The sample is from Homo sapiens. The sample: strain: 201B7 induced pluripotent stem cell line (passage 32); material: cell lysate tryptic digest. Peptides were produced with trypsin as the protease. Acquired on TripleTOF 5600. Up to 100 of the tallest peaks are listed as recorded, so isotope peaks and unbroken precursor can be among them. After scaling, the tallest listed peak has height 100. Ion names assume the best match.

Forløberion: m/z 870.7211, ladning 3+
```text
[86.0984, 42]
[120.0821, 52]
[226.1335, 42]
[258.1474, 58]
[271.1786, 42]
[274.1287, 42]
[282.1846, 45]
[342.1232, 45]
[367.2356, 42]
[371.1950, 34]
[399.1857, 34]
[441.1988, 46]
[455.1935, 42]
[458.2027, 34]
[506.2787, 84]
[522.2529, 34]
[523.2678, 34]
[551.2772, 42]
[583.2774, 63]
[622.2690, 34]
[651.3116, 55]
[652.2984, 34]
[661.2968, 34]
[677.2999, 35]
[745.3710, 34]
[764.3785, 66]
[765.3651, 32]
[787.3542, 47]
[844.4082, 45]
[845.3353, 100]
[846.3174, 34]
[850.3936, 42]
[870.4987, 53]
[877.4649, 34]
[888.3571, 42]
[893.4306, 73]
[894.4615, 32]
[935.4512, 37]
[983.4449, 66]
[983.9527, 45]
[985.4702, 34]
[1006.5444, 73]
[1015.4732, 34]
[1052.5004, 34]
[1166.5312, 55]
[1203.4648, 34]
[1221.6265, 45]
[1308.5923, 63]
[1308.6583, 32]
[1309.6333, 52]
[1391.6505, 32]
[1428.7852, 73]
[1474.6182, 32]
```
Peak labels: [(651.3116, "y5"), (764.3785, "y6 +L"), (893.4306, "y7 +E"), (1221.6265, "y10 +SQL"), (1308.6583, "y11 +S"), (845.3353, "b7"), (1203.4648, "b10 +PC(+57.02)T"), (371.1950, "QLE internal"), (86.0984, "imm. L/I"), (120.0821, "imm. F")]
Sequence: WIDEEGDPC(+57.02)TVSSQLELEEAFR, 90%
Elemental formula: C112H168N28O42S
Monoisotopic mass: 2609.1592 Da
Mass error: -6.8 ppm
Bonds covered: 7 of 21
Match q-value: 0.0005
Neutral mass: 2609.141 Da
Order not fixed by the main ion series: W1-D7, P8-T10, S13-L15, E18-R22